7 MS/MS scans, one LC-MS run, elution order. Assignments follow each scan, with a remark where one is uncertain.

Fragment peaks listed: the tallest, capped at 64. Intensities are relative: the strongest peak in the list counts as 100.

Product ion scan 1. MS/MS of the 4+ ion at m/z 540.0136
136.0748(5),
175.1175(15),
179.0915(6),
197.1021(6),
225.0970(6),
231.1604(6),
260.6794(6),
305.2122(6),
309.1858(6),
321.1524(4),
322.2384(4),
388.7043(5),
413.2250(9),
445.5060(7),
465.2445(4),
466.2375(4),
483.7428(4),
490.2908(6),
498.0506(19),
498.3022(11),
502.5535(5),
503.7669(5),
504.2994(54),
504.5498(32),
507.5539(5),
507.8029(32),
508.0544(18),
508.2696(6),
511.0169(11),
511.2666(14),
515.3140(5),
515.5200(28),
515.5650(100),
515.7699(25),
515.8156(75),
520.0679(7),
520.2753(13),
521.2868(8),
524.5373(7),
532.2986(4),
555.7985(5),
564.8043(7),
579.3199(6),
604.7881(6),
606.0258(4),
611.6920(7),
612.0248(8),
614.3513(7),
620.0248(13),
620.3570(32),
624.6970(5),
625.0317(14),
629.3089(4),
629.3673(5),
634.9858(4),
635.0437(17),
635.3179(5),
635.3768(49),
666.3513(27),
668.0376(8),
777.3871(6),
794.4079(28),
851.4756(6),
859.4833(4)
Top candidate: (tmtpro)-RSSLSS(ph)HSHQSQIYR (0.30); or (tmtpro)-RSSLS(ph)SHSHQSQIYR (0.25); or (tmtpro)-RS(ph)SLSSHSHQSQIYR (0.20); or (tmtpro)-RSS(ph)LSSHSHQSQIYR (0.15)
Species: Homo sapiens
Assigned peaks, assuming the first: [(136.0748, "immonium Y"), (175.1175, "y1"), (231.1604, "b1++"), (305.2122, "intact tag"), (309.1858, "b3-H2O++"), (321.1524, "y2-NH3"), (388.7043, "y6-H2O++"), (466.2375, "y7++"), (515.5200, "parent-H3PO4++++"), (515.7699, "parent-H3PO4++++ isotope"), (521.2868, "b7-H3PO4++"), (564.8043, "b8-H3PO4++"), (579.3199, "y4"), (604.7881, "b8-H2O++"), (635.3768, "b3"), (666.3513, "y5"), (777.3871, "y6-NH3"), (794.4079, "y6")]

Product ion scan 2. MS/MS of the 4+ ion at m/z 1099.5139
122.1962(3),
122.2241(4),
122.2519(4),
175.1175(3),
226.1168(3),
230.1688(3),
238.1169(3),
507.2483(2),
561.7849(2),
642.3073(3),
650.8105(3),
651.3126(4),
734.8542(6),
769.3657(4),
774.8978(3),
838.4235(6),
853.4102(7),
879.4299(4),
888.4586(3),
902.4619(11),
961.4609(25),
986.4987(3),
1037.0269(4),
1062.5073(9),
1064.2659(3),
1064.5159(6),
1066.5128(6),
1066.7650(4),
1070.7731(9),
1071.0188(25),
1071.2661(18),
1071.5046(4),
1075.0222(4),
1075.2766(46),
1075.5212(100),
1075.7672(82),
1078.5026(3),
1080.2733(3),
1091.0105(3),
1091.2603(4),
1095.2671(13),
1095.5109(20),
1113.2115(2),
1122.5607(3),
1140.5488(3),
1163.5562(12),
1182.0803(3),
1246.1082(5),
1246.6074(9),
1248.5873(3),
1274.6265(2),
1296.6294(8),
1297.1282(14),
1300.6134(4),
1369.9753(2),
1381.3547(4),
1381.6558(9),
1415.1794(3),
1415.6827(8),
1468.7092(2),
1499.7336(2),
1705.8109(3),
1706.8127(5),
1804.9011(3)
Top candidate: (tmtpro)-TQSEESRPQSLQQPATSTTETPAS(ph)PAHTTPQTQSTSGR (0.90)
Species: Homo sapiens
Assigned peaks: [(175.1175, "y1"), (507.2483, "y5"), (561.7849, "b7++"), (650.8105, "y12++"), (651.3126, "y12++ isotope"), (734.8542, "y14++"), (769.3657, "y15-H3PO4++"), (838.4235, "b12++"), (853.4102, "y17-H3PO4++"), (879.4299, "b5"), (902.4619, "b13++"), (961.4609, "y9"), (986.4987, "b15++"), (1037.0269, "b16++"), (1062.5073, "y10"), (1075.0222, "parent-H3PO4++++"), (1122.5607, "b7"), (1163.5562, "y11"), (1246.1082, "b20++"), (1246.6074, "b20++ isotope"), (1296.6294, "b21++"), (1297.1282, "b21++ isotope"), (1300.6134, "y12"), (1415.1794, "b24-H3PO4++"), (1415.6827, "b24-H3PO4++ isotope"), (1468.7092, "y14"), (1705.8109, "y17-H3PO4"), (1706.8127, "y17-H3PO4 isotope")]

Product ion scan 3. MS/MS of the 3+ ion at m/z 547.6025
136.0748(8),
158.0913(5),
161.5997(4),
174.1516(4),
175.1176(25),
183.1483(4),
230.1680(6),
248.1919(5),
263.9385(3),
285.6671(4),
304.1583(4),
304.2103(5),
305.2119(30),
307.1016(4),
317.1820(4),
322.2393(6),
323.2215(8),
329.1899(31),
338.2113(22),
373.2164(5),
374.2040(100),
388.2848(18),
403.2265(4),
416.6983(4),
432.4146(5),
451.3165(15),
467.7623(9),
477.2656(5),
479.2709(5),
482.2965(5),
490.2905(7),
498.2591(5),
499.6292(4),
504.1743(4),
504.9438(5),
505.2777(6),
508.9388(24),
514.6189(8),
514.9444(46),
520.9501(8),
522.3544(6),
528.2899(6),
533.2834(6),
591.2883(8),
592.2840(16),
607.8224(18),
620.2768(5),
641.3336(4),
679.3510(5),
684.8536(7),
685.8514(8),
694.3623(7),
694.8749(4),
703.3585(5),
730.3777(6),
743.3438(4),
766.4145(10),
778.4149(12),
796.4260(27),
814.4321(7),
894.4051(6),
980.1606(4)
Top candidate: (tmtpro)-RGNDPLTSS(ph)PGR (0.70); or (tmtpro)-RGNDPLTS(ph)SPGR (0.15); or (tmtpro)-RGNDPLT(ph)SSPGR (0.05)
Species: Homo sapiens
Assigned peaks, assuming the first: [(158.0913, "y1-NH3"), (175.1176, "y1"), (305.2119, "intact tag"), (329.1899, "y3"), (374.2040, "b4++"), (479.2709, "b6++"), (514.9444, "parent-H3PO4+++"), (607.8224, "b9-H3PO4++"), (684.8536, "b11-H3PO4++"), (730.3777, "b4-NH3"), (796.4260, "y8-H3PO4"), (894.4051, "y8")]

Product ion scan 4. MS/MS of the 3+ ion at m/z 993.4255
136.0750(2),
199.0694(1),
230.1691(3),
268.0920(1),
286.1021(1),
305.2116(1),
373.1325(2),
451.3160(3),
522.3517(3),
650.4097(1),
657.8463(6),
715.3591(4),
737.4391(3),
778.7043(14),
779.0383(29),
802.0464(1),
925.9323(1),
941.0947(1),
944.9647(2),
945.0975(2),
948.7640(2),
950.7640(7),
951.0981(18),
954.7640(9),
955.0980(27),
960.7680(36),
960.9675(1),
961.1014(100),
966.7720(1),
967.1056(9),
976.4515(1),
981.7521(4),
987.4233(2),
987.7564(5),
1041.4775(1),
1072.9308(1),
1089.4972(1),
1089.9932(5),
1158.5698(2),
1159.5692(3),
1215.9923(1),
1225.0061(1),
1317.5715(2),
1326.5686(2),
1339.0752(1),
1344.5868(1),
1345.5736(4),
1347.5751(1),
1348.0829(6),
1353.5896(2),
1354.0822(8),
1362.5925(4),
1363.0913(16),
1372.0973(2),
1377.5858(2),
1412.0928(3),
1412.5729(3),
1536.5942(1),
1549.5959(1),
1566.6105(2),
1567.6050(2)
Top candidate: (ac)-SSSSSS(ph)PRETYEEDREYESQAK(tmtpro) (0.25); or (ac)-SS(ph)SSSSPRETYEEDREYESQAK(tmtpro) (0.15); or (ac)-SSS(ph)SSSPRETYEEDREYESQAK(tmtpro) (0.15); or (ac)-S(ph)SSSSSPRETYEEDREYESQAK(tmtpro) (0.15)
Assigned peaks, assuming the first: [(136.0750, "immonium Y"), (199.0694, "b2-H2O"), (286.1021, "b3-H2O"), (305.2116, "intact tag"), (373.1325, "b4-H2O"), (451.3160, "y1"), (522.3517, "y2"), (650.4097, "y3"), (657.8463, "y8++"), (715.3591, "y9++"), (737.4391, "y4"), (925.9323, "y12++"), (960.7680, "parent-H3PO4+++"), (961.1014, "parent-H3PO4+++ isotope"), (976.4515, "y13++"), (987.4233, "parent-H2O+++"), (987.7564, "parent-NH3+++"), (1566.6105, "b14-H3PO4"), (1567.6050, "b14-H3PO4 isotope")]

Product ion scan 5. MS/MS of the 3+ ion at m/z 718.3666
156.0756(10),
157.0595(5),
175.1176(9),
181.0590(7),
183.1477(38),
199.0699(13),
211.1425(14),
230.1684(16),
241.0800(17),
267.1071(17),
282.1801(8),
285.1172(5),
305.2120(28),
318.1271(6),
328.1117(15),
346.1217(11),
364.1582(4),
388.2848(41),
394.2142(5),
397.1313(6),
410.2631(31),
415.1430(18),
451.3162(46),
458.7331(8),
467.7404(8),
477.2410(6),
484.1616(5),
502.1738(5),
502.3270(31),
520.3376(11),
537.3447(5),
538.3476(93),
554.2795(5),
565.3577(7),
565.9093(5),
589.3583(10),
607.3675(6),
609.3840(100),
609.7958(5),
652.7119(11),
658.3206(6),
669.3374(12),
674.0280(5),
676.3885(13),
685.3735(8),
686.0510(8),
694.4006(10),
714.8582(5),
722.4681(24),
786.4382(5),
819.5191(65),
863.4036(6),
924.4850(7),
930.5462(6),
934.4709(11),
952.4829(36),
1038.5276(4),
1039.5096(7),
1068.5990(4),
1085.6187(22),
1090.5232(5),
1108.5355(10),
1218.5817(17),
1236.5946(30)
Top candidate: (ac)-SESSSK(tmtpro)SS(ph)QPLASK(tmtpro) (0.35); or (ac)-SESS(ph)SK(tmtpro)SSQPLASK(tmtpro) (0.25); or (ac)-S(ph)ESSSK(tmtpro)SSQPLASK(tmtpro) (0.15); or (ac)-SES(ph)SSK(tmtpro)SSQPLASK(tmtpro) (0.10)
Assigned peaks, assuming the first: [(183.1477, "int(PL-CO)"), (211.1425, "int(PL)"), (241.0800, "b2-H2O"), (282.1801, "int(PLA)"), (305.2120, "intact tag"), (318.1271, "a3"), (328.1117, "b3-H2O"), (346.1217, "b3"), (410.2631, "y5++"), (415.1430, "b4-H2O"), (451.3162, "y1"), (467.7404, "b6-H2O++"), (502.1738, "b5-H2O"), (520.3376, "y2-H2O"), (538.3476, "y2"), (589.3583, "int(SSK(tmtpro)-H2O)"), (607.3675, "int(SSK(tmtpro))"), (609.3840, "y3"), (694.4006, "int(SSSK(tmtpro))"), (722.4681, "y4"), (819.5191, "y5"), (924.4850, "a6"), (930.5462, "y6-NH3"), (934.4709, "b6-H2O"), (952.4829, "b6"), (1039.5096, "b7"), (1108.5355, "b8-H3PO4"), (1236.5946, "b9-H3PO4")]

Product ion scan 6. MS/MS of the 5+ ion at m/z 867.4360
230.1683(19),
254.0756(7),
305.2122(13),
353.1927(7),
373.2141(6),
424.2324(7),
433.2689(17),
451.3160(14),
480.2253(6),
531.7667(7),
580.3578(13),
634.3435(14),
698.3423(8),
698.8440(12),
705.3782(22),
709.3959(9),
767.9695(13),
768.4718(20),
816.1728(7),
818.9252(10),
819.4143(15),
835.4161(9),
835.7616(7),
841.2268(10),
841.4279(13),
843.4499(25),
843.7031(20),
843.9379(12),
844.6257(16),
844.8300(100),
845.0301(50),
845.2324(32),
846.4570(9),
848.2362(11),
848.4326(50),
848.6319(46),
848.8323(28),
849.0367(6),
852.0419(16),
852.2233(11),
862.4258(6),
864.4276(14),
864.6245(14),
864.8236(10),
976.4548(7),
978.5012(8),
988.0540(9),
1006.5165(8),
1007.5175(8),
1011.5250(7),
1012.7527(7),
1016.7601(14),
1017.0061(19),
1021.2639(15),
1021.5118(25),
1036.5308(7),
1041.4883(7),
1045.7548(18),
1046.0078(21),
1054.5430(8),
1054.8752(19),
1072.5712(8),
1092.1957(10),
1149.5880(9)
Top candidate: (tmtpro)-QSNASS(ph)DVEVEEK(tmtpro)ETSVSK(tmtpro)EDTDHEEK(tmtpro) (0.30); or (tmtpro)-QSNAS(ph)SDVEVEEK(tmtpro)ETSVSK(tmtpro)EDTDHEEK(tmtpro) (0.30); or (tmtpro)-QSNASSDVEVEEK(tmtpro)ETS(ph)VSK(tmtpro)EDTDHEEK(tmtpro) (0.10); or (tmtpro)-QSNASSDVEVEEK(tmtpro)ETSVS(ph)K(tmtpro)EDTDHEEK(tmtpro) (0.10)
Species: Homo sapiens
Assigned peaks, assuming the first: [(305.2122, "intact tag"), (433.2689, "b1"), (451.3160, "y1"), (531.7667, "y6++"), (580.3578, "y2"), (634.3435, "b3"), (705.3782, "b4"), (709.3959, "y3"), (846.4570, "y4"), (976.4548, "b7-H3PO4"), (1006.5165, "y12++")]

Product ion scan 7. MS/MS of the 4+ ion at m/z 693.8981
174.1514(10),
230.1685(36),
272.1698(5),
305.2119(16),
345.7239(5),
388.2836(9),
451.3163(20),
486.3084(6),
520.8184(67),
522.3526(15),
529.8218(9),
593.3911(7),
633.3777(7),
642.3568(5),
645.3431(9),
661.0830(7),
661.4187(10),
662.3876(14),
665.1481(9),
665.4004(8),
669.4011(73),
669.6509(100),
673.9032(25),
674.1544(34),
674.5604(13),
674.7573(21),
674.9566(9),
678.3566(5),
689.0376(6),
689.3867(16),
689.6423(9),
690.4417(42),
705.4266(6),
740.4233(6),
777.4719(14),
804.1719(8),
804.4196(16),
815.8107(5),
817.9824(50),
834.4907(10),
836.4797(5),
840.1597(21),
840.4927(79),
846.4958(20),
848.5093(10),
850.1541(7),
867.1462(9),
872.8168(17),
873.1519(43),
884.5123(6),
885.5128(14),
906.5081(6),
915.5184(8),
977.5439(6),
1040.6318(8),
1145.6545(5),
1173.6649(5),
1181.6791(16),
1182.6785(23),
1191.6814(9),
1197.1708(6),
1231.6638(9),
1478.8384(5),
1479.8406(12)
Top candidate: (tmtpro)-SK(tmtpro)FS(ph)PQK(tmtpro)EASPAAK(tmtpro) (0.95)
Species: Homo sapiens
Assigned peaks: [(305.2119, "intact tag"), (345.7239, "y4++"), (451.3163, "y1"), (486.3084, "b3++"), (520.8184, "b4-H3PO4++"), (522.3526, "y2"), (593.3911, "y3"), (633.3777, "b6-H3PO4++"), (642.3568, "b8+++"), (669.4011, "parent-H3PO4++++"), (669.6509, "parent-H3PO4++++ isotope"), (689.3867, "parent-H2O++++"), (689.6423, "parent-NH3++++"), (690.4417, "y4"), (705.4266, "y8++"), (777.4719, "y5"), (817.9824, "y10++"), (848.5093, "y6"), (977.5439, "y7"), (1040.6318, "b4-H3PO4")]

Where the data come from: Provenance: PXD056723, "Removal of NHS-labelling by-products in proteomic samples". Species in the dataset: Homo sapiens and Bos taurus. Sample conditions: strain: Expi293; material: cell line tryptic peptides; treatment: pooled quench conditions; extract: phosphopeptide enriched (Zr IMAC); pooled channels: Tris, hydroxylamine, methylamine quench. Protein cleavage by trypsin. Fragmentation by HCD; spectra measured on Orbitrap Ascend.